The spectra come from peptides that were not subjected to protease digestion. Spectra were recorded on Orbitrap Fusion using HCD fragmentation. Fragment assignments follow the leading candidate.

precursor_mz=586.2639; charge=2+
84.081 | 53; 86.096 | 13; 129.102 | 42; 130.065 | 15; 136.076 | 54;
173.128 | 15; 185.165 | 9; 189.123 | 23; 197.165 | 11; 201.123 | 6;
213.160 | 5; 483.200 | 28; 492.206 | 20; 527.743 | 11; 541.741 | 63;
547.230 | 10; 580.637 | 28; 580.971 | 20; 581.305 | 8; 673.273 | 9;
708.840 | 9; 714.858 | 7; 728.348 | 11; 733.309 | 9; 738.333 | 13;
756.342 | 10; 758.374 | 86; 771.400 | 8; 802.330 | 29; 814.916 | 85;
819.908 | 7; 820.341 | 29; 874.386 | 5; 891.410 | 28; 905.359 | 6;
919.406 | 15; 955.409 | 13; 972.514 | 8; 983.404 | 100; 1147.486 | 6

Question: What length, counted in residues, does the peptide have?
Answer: 9 residues long.

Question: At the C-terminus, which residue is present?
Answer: Alanine, i.e. A.

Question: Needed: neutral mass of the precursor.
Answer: It comes to 1170.513 Da, via (m/z − 1.00728) × 2.

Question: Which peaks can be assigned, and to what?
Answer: {"136.076": "Y immonium", "189.123": "y2+", "483.200": "b7-H2O++", "492.206": "b7++", "541.741": "b8++", "547.230": "b4+", "733.309": "b5+", "756.342": "b6-CH4SO+", "802.330": "b6-H2O+", "820.341": "b6+", "919.406": "b7-CH4SO+", "955.409": "a7+", "983.404": "b7+"}

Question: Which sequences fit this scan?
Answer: RM[+15.9949]NEWSYVA
Posterior probability: 0.99

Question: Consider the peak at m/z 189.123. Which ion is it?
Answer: The peak at m/z 189.123 is the ion y2+, which here means the last 2 residues (VA), charge 1+.

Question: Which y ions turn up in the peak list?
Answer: y2.

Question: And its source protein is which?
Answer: Kelch-like protein 9 (KLHL9, Q9P2J3), residues 422 to 430.